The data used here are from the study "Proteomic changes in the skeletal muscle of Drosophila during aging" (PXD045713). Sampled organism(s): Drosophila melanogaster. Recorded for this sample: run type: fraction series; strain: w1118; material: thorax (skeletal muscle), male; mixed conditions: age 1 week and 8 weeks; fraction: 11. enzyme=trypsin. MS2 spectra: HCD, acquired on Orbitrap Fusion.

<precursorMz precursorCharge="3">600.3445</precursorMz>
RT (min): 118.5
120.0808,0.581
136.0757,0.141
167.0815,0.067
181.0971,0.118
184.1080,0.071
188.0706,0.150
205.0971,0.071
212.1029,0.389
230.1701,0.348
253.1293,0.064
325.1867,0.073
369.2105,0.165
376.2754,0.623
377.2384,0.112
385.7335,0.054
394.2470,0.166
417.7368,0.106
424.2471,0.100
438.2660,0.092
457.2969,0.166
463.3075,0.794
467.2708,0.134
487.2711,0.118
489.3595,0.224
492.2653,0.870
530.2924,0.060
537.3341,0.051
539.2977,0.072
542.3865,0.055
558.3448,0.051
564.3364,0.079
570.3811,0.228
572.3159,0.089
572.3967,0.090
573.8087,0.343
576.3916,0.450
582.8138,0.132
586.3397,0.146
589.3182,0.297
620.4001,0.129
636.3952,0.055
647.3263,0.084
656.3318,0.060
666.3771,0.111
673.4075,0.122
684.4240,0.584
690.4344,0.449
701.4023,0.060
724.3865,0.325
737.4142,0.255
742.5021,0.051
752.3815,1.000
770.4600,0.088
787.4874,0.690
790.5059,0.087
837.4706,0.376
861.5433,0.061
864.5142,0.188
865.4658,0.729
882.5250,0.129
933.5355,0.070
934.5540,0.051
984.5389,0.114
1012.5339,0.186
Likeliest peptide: (tmt)-FDPYLFPNLSK(tmt) (secure)
PTMs: a TMT 6/10/11-plex tag on the N-terminus and a TMT 6/10/11-plex tag on K11
Molecular formula: C82[13C]8H133N15[15N]2O21
Matched intensity: 65%
Bond coverage: 10 of 10
Order not shown by the fragments: none
Peak labels: b4 = 752.3815; b2 = 492.2653; y2 = 463.3075; b5 = 865.4658; y5 = 787.4874; y1 = 376.2754; F immonium = 120.0808; y3 = 576.3916; y4 = 690.4344; int(PN) = 212.1029; a5 = 837.4706; cleaved tag = 230.1701; a4 = 724.3865; b3 = 589.3182; b6 = 1012.5339; y5^2 = 394.2470; Y immonium = 136.0757; y4-NH3 = 673.4075; a6 = 984.5389; b1 = 377.2384; y5-NH3 = 770.4600; int(PNL) = 325.1867; int(PN-CO) = 184.1080; y5-NH3^2 = 385.7335; y6 = 934.5540